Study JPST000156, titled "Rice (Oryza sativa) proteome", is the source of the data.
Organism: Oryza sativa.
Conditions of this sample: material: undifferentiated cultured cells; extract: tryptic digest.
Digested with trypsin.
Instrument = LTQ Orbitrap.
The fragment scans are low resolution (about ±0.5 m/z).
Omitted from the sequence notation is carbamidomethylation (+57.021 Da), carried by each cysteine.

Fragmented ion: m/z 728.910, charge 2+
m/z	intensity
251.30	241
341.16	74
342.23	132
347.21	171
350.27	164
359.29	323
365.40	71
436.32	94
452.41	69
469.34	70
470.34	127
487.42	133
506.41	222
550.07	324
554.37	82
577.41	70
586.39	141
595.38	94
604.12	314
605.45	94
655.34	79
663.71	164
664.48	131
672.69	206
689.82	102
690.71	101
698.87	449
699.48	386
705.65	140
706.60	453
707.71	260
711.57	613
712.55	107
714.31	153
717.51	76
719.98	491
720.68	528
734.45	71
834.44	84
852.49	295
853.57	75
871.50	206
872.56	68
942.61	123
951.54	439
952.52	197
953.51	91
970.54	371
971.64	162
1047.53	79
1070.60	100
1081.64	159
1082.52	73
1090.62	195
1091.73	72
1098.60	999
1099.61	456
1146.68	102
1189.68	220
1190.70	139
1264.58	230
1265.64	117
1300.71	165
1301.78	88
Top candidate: IHVRVEHVQPSR (prob. 0.50); LHVRVEHVQPSR (prob. 0.50)
Precursor neutral mass: 1455.805 Da
Peak annotations, taking the likeliest candidate:
251.30	241	b2+
341.16	74	y3-H2O+
342.23	132	y3-NH3+
347.21	171	?
350.27	164	b3+
359.29	323	y3+
365.40	71	?
436.32	94	b7++
452.41	69	?
469.34	70	y4-H2O+
470.34	127	y4-NH3+
487.42	133	y4+
506.41	222	b4+
550.07	324	b9++
554.37	82	y9++
577.41	70	a5+
586.39	141	y5+
595.38	94	?
604.12	314	y10++
605.45	94	b5+
655.34	79	?
663.71	164	?
664.48	131	?
672.69	206	y11++
689.82	102	?
690.71	101	?
698.87	449	?
699.48	386	?
705.65	140	?
706.60	453	?
707.71	260	?
711.57	613	?
712.55	107	?
714.31	153	?
717.51	76	b6-NH3+
719.98	491	parent-H2O++
720.68	528	?
734.45	71	b6+
834.44	84	y7-H2O+
852.49	295	y7+
853.57	75	?
871.50	206	b7+
872.56	68	b7+ isotope
942.61	123	a8+
951.54	439	y8+
952.52	197	y8+ isotope
953.51	91	?
970.54	371	b8+
971.64	162	b8+ isotope
1047.53	79	?
1070.60	100	?
1081.64	159	b9-NH3+
1082.52	73	b9-NH3+ isotope
1090.62	195	y9-NH3+
1091.73	72	y9-NH3+ isotope
1098.60	999	b9+
1099.61	456	b9+ isotope
1146.68	102	?
1189.68	220	y10-NH3+
1190.70	139	y10-NH3+ isotope
1264.58	230	?
1265.64	117	?
1300.71	165	?
1301.78	88	?